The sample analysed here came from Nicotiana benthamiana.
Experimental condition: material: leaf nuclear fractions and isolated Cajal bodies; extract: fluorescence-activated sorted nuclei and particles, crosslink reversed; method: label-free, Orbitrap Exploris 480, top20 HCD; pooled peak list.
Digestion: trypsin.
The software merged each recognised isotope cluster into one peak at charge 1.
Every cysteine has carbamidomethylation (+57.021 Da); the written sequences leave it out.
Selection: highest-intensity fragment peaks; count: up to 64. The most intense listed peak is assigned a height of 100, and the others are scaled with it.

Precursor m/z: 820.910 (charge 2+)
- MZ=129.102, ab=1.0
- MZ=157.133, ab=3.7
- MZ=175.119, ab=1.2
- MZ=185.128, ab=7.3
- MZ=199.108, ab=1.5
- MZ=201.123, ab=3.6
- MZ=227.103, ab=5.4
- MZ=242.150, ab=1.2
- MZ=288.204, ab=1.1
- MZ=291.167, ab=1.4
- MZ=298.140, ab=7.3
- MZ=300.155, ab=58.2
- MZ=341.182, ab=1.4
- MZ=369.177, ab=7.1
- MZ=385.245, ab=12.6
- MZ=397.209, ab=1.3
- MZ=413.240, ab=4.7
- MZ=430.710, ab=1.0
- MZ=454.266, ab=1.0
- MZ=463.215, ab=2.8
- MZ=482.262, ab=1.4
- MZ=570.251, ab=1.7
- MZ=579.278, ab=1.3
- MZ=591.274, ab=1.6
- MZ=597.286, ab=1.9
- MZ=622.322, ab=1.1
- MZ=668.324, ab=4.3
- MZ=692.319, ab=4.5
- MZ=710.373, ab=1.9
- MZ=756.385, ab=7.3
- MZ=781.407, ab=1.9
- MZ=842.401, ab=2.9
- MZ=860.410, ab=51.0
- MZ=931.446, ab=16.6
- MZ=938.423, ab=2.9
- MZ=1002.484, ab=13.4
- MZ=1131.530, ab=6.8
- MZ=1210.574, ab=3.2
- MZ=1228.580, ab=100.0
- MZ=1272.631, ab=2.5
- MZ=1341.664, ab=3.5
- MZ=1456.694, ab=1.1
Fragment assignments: 291.167 (y3); 463.215 (y5); 591.274 (y6); 692.319 (y7); 860.410 (y9); 430.710 (y9++); 931.446 (y10); 1002.484 (y11); 1131.530 (y12); 1228.580 (y13); 1341.664 (y14); 1456.694 (y15); 185.128 (b2); 300.155 (b3); 413.240 (b4); 710.373 (b7); 781.407 (b8); 129.102 (y1-H2O); 842.401 (y9-H2O); 1210.574 (y13-H2O); 157.133 (a2); 385.245 (a4); 199.108 (PE-CO internal); 227.103 (PE internal); 298.140 (PEA internal); 341.182 (APAT internal); 369.177 (PEAA internal); 397.209 (ADLP internal); 570.251 (PATQGD internal)
Rank 1: LADLPEAAPATQGDGSK (secure)
Chemical formula: C69H113N19O27 | Calculated mass: 1639.8053 Da | Bonds covered: 11 of 16 | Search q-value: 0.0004 | Neutral mass: 1639.805 Da